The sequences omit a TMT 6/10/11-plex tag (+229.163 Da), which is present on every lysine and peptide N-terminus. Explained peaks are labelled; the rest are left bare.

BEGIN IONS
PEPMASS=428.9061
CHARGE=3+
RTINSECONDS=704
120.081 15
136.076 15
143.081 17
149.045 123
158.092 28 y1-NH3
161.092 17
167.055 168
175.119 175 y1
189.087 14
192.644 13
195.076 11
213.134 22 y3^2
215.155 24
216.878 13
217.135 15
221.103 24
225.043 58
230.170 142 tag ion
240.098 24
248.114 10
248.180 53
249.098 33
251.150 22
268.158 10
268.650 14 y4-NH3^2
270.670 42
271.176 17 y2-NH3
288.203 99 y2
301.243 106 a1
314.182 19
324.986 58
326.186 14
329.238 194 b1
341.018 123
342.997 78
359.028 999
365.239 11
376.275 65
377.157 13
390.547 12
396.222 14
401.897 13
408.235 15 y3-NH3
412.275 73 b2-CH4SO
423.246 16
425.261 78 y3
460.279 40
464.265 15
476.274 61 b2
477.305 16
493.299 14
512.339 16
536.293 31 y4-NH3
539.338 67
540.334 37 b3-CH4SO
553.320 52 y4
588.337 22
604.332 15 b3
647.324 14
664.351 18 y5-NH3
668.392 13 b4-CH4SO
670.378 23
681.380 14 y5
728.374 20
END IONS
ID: VM(+15.99)QQQHLR [confident]
Monoisotopic mass: 1283.6971 Da | Explained intensity: 33% | Bond coverage: 7 of 7 | Source protein: Hemocyanin type 1 (A0A7R6RYX0) | Location: 2869-2876 | Neutral mass: 1283.696 Da | Order taken from the database: none

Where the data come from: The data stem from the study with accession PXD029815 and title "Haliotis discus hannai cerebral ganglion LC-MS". The biological material was derived from Haliotis discus hannai. Sample conditions: run type: fraction series; material: cerebral ganglion; time of day: 00:00 (group D) and 12:00 (group L) mixed in TMT set. Protease: trypsin. Acquisition: HCD on LTQ FT.